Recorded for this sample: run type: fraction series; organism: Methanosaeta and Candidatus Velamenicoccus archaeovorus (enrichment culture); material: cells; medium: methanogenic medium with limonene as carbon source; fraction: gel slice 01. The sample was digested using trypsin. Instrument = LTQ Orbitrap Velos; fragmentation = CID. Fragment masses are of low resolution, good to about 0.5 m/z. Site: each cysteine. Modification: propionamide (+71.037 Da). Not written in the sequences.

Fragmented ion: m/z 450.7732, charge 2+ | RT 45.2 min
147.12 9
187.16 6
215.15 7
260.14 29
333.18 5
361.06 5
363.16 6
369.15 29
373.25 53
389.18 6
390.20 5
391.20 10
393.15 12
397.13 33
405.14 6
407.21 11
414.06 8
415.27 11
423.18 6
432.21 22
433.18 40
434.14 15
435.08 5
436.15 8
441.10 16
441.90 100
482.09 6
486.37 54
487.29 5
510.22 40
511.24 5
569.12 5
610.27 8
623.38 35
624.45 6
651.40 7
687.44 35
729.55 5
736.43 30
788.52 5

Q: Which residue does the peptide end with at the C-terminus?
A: Lysine, written K.

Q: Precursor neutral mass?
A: 899.532 Da, obtained as 2 × (m/z − 1.00728).

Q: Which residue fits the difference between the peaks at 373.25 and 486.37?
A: Gap: 113.12 | Match: leucine or isoleucine (L/I) | Residue mass: 113.08

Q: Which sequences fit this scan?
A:
1. EGDILLIK - 0.98

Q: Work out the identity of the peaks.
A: y1 (147.12); b2 (187.16); y2 (260.14); y3 (373.25); b4-H2O (397.13); b4 (415.27); precursor-H2O 2+ (441.90); y4 (486.37); y4 13C (487.29); b5-H2O (510.22); b5-H2O 13C (511.24); b6-H2O (623.38); b6-H2O 13C (624.45); b7-H2O (736.43)

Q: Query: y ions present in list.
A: y1, y2, y3 and y4.